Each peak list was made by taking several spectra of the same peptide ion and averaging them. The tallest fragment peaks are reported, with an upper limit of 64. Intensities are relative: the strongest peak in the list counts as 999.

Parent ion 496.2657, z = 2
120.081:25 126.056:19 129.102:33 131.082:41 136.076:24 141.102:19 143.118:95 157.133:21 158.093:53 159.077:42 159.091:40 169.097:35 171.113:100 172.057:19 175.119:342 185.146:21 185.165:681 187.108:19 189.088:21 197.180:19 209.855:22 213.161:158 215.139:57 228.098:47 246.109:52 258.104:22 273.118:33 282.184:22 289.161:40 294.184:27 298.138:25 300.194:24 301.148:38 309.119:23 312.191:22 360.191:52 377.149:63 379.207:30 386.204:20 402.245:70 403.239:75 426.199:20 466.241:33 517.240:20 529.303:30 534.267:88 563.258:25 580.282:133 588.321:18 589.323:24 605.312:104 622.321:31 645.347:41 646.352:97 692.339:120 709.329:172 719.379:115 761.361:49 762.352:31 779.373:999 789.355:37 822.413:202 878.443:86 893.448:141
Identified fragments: 175.119 is y1 +R, 403.239 is y3 +ID, 534.267 is y4 +M, 605.312 is y5 +A, 692.339 is y6 +S, 779.373 is y7 +S, 878.443 is y8 +V, 213.161 is b2 +LV, 300.194 is b3 +S, 158.093 is y1-NH3, 273.118 is y2-NH3, 386.204 is y3-NH3, 517.240 is y4-NH3, 761.361 is y7-H2O, 762.352 is y7-NH3, 282.184 is b3-H2O, 185.165 is a2, 131.082 is int SA-CO, 159.077 is int SA, 169.097 is int VS-H2O, 187.108 is int VS, 228.098 is int SSA-H2O, 246.109 is int SSA, 377.149 is int SSAM
Leading candidate: LVSSAMIDR
Reliability: confident
Competing matches: nothing close
Modifications: none; Chemical formula: C41H74N12O14S; Share of listed intensity explained: 62%; Bonds covered: 7 of 8

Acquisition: organism=Escherichia coli. Fragmentation | HCD.